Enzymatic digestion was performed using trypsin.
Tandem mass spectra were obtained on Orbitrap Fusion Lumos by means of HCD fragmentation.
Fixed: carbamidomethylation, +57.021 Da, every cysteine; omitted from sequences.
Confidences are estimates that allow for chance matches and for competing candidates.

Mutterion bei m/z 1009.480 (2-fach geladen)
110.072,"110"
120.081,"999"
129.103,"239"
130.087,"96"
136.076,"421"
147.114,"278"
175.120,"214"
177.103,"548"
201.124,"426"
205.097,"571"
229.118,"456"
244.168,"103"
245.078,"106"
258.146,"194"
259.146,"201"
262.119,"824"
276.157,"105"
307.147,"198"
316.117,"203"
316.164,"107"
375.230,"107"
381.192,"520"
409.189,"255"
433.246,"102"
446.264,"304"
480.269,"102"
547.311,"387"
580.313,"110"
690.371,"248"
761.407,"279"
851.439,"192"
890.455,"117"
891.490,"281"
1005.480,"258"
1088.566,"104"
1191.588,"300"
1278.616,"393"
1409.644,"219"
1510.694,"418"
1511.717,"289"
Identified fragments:
ion	m/z
y1 +K	147.114
y2 +E	276.157
y3 +V	375.230
y4 +A	446.264
y5 +T	547.311
y6 +E[Methyl]	690.371
y7 +A	761.407
y8 +E	890.455
y9 +D	1005.480
y11 +SV	1191.588
y12 +S	1278.616
y13 +M	1409.644
y14 +T	1510.694
b2 +GF	205.097
b3 +G	262.119
b4 +F	409.189
y1-H2O	129.103
y1-NH3	130.087
y2-H2O	258.146
a2	177.103
a4	381.192
internal-VT	201.124
internal-VE	229.118
internal-DE	245.078
internal-DEA	316.117
imm F	120.081
Assignment: GFGFVTMSSVDEAE[Methyl]TAVEK
Match probability: 90%
Mods: methylation on E14 | Molecular formula: C88H136N20O32S | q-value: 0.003 | Neutral mass: 2016.945 Da